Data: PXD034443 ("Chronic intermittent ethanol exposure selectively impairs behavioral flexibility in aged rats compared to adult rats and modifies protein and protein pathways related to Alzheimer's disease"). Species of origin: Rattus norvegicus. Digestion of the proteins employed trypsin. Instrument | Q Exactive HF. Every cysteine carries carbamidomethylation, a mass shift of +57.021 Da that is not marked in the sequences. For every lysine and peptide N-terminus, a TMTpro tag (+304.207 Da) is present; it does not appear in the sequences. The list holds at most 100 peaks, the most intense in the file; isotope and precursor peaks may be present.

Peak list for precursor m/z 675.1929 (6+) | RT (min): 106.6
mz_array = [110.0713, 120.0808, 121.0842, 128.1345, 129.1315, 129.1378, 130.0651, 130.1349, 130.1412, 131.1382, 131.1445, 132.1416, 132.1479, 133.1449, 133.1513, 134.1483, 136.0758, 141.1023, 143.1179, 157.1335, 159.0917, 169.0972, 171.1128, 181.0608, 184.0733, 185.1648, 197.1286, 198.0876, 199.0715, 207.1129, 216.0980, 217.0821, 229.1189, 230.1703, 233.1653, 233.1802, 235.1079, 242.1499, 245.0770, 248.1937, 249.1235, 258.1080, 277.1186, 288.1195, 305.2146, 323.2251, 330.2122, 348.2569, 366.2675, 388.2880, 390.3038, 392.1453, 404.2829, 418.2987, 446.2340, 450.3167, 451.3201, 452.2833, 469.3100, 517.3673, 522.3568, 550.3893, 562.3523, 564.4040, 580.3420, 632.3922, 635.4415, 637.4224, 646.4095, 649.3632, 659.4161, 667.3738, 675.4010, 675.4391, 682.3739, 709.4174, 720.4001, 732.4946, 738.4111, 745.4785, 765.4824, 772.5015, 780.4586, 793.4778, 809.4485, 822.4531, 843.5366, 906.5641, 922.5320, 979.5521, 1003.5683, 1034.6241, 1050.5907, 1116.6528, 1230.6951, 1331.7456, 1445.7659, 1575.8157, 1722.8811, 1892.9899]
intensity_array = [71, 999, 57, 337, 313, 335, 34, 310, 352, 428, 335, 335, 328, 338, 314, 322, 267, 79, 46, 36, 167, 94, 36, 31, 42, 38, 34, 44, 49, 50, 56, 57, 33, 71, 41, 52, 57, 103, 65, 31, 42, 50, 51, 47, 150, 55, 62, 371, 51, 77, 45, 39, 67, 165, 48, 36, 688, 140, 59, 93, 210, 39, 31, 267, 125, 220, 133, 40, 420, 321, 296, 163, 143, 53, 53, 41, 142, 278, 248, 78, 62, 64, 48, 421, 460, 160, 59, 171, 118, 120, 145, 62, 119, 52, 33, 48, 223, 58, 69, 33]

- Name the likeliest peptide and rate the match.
  FQSAAIGALQEASEAYLVGLFEDTNLCAIHAK [near certain]

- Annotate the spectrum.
  m/z 451.3201: y1
m/z 522.3568: y2
m/z 659.4161: y3
m/z 330.2122: y3^2+
m/z 772.5015: y4
m/z 843.5366: y5
m/z 1003.5683: y6
m/z 1116.6528: y7
m/z 1230.6951: y8
m/z 1331.7456: y9
m/z 1575.8157: y11
m/z 1722.8811: y12
m/z 1892.9899: y14
m/z 452.2833: b1
m/z 580.3420: b2
m/z 667.3738: b3
m/z 738.4111: b4
m/z 809.4485: b5
m/z 922.5320: b6
m/z 979.5521: b7
m/z 1050.5907: b8
m/z 649.3632: b3-H2O
m/z 720.4001: b4-H2O
m/z 143.1179: internal-IG-CO
m/z 171.1128: internal-IG
m/z 198.0876: internal-QS-H2O
m/z 199.0715: internal-SE-H2O
m/z 207.1129: internal-AY-CO
m/z 216.0980: internal-QS
m/z 217.0821: internal-SE
m/z 235.1079: internal-AY
m/z 242.1499: internal-LQ
m/z 245.0770: internal-ED
m/z 249.1235: internal-FE-CO
m/z 258.1080: internal-QE
m/z 277.1186: internal-FE
m/z 288.1195: internal-EAS
m/z 392.1453: internal-FED
m/z 110.0713: imm. H
m/z 120.0808: imm. F
m/z 136.0758: imm. Y
m/z 305.2146: cleaved tag
m/z 128.1345: reporter ion
m/z 129.1315: reporter ion
m/z 129.1378: reporter ion
m/z 130.1349: reporter ion
m/z 130.1412: reporter ion
m/z 131.1382: reporter ion
m/z 131.1445: reporter ion
m/z 132.1416: reporter ion
m/z 132.1479: reporter ion
m/z 133.1449: reporter ion
m/z 133.1513: reporter ion
m/z 134.1483: reporter ion
m/z 121.0842: imm. F isotope

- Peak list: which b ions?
  b1, b2, b3, b4, b5, b6, b7 and b8.

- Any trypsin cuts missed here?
  The peptide contains none.

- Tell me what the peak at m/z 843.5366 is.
  The ion y5 gives the peak at m/z 843.5366; it corresponds to the last 5 residues (AIHAK), charge 1+.

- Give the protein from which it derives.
  Histone H3.3 (H3-3b, P84245), residues 85 to 116 (other genes whose proteins hold it: 3).